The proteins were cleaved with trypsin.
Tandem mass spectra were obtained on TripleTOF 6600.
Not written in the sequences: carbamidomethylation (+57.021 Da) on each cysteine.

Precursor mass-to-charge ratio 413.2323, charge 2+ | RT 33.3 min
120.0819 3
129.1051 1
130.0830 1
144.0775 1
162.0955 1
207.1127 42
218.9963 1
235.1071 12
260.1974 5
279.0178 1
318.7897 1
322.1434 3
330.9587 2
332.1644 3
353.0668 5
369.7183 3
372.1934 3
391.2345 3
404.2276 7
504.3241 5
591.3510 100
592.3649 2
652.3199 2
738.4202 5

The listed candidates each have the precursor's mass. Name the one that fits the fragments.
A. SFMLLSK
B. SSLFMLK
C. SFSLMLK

C: SFSLMLK.

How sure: 98%
Fragment matches:
y2 260.20
y3 391.23
y4 504.32
y5 591.35
y6 738.42
y6^2 369.72
b2 235.11
b3 322.14
a2 207.11
precursor-H2O^2 404.23
SLM internal 332.16
imm F 120.08